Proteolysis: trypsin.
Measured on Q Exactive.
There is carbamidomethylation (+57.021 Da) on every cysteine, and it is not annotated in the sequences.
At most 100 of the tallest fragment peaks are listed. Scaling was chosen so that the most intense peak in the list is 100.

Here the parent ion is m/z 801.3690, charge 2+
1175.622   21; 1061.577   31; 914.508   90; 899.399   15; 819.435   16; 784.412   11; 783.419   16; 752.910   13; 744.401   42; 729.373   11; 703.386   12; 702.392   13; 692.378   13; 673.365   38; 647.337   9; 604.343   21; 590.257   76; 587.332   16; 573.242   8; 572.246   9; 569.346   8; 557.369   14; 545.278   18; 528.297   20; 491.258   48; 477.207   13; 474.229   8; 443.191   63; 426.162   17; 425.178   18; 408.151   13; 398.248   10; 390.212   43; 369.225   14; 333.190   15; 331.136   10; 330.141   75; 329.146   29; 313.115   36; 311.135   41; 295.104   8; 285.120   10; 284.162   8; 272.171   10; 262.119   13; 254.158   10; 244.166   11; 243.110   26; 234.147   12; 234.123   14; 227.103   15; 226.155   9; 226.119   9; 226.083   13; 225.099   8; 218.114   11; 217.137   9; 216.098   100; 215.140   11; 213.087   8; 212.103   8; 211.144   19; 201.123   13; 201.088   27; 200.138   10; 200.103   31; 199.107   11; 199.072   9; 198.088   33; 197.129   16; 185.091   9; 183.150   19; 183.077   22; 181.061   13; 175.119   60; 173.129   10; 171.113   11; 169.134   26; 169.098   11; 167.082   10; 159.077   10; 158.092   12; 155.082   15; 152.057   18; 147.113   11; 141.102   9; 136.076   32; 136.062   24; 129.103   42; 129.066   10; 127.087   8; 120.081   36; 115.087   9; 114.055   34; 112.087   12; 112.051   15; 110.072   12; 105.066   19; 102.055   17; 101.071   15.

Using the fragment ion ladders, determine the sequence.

The precursor ion (m/z 801.3690, charge 2+) has a neutral mass of 1600.723 Da.

With water plus a proton (19.018) as the starting point, the y ladder from the C-terminus reads:
y1 175.119: +156.101 = R
y3 333.190: +158.071 = a gap (could be A + S, or G + T, in either order)
y4 390.212: +57.022 = G
y5 491.258: +101.046 = T
y6 604.343: +113.085 = L/I
y? 899.399: +295.056 = an open gap
Taking the last y ion from MH+ leaves 702.33 = an open gap

We read the b series from the N-terminus, starting from a proton (1.007):
b1 114.055: +113.048 = A with the terminal +42.01
b2 201.088: +87.033 = S
b3 329.146: +128.058 = Q
b4 443.191: +114.045 = N
b5 590.257: +147.066 = F

b 590.257 plus y 899.399 differs from the neutral mass plus two protons by 113.08 = L/I

These steps get as far as (ac)-ASQNFL(295.056 Da)LTG(158.071 Da)R, leaving the gaps open. L stands for leucine or isoleucine, which have the same mass.

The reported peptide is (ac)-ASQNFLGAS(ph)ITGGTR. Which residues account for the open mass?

Gap 295.056 -> GAS(ph) (295.057)
Gap 158.071 -> GT (158.069)
Calculated mass 1600.725 Da; observed 1600.723 Da.

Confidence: 99%
Fragment assignments: int. SQ 216.098, y10-H3PO4 914.508, b5 590.257, int. SQN 330.141, b4 443.191, y1 175.119, y5 491.258, y4 390.212, y8-H3PO4 744.401, b3-H2O 311.135, y7-H3PO4 673.365, F immonium 120.081, b1 114.055, int. SQ-H2O 198.088, y11-H3PO4 1061.577, b3 329.146, b2 201.088, int. QN 243.110, b2-H2O 183.077, y12-H3PO4 1175.622, y6 604.343, b4-H2O 425.178, b4-NH3 426.162, int. IT-H2O 197.129, y9 899.399, Q immonium 101.071, y3 333.190, int. NF-CO 234.123, int. SQNF 477.207, int. NF 262.119, y1-NH3 158.092, R-NH3 immonium 112.087, int. IT 215.140, int. LG 171.113, int. TG 159.077, int. GA 129.066, b5-H2O 572.246, y5-NH3 474.229